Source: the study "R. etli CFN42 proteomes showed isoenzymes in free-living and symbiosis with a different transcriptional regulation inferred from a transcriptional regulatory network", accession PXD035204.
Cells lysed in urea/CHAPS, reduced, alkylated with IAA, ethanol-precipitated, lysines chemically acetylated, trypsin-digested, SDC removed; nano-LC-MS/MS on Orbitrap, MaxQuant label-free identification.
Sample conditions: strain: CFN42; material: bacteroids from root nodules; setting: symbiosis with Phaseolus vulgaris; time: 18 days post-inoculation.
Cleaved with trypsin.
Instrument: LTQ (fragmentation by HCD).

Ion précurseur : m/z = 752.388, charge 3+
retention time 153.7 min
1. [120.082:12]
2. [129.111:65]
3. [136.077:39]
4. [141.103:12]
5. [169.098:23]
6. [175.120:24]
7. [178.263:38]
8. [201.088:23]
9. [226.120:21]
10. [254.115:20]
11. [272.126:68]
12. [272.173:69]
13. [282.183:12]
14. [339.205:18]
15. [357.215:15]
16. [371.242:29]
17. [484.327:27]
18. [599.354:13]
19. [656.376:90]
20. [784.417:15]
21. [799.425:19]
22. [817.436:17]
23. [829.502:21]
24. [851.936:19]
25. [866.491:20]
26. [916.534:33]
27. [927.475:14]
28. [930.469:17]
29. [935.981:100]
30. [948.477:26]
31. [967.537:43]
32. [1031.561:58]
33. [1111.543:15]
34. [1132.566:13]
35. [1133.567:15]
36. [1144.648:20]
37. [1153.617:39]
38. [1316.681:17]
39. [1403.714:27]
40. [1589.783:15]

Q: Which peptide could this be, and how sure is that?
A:
1. EAAIPALGESYWTAEQHLIR (confidence 99%)

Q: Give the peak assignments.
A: [(136.077, "Y immonium"), (175.120, "y1"), (201.088, "b2"), (254.115, "b3-H2O"), (272.126, "b3"), (282.183, "internal AIP"), (339.205, "internal PALG"), (851.936, "y14++"), (866.491, "y7"), (927.475, "y16-NH3++"), (935.981, "y16++"), (967.537, "y8"), (1153.617, "y9"), (1316.681, "y10"), (1403.714, "y11"), (1589.783, "y13")]

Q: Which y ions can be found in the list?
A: y1, y7, y8, y9, y10, y11, y13, y14 and y16.

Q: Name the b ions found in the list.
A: b2 and b3.

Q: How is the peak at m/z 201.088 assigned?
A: m/z 201.088 corresponds to b2, i.e. the first 2 residues (EA), charge 1+.

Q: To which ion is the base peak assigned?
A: m/z 935.981 is y16++: the last 16 residues (PALGESYWTAEQHLIR), charge 2+.